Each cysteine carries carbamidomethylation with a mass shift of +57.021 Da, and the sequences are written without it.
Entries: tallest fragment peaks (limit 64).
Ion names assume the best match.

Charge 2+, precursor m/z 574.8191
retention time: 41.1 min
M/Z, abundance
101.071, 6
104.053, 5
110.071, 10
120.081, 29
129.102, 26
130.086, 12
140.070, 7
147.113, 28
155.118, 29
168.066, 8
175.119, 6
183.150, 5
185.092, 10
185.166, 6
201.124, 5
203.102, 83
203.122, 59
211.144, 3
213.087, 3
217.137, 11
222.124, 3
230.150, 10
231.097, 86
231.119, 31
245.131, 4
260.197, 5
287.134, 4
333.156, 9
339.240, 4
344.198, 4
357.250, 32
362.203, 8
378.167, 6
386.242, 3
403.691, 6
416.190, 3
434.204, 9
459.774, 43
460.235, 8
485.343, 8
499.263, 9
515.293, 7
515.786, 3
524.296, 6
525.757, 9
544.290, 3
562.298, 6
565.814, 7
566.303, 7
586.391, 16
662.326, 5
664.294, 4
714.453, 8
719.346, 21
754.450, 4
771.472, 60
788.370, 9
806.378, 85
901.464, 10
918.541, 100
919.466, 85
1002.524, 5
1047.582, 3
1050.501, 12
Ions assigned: y1 147.113, y2 260.197, y3 357.250, y4 485.343, y5 586.391, y6 714.453, y7 771.472, y7^2+ 386.242, y8 918.541, y8^2+ 459.774, y9 1047.582, y9^2+ 524.296, b2 231.097, b3 378.167, b6 664.294, b9 1002.524, y1-H2O 129.102, y1-NH3 130.086, y3-H2O 339.240, y7-NH3 754.450, y9-H2O^2+ 515.293, y9-NH3^2+ 515.786, b2-H2O 213.087, a2 203.102, precursor-H2O^2+ 565.814, precursor-NH3^2+ 566.303, int. PL-CO 183.150, int. PL 211.144, int. TK 230.150, int. GQT 287.134, int. FGQ 333.156, int. FGQT 434.204, immonium Q 101.071, immonium F 120.081
Candidate sequences:
  TEFGQTKPLK	0.99
PTMs: none
Precursor mass error: -0.1 ppm
Bonds covered: 9 of 9
Order not shown by the fragments: none

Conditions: The digestion used trypsin. The measurements used Orbitrap Exploris 480 as the mass spectrometer and HCD for fragmentation.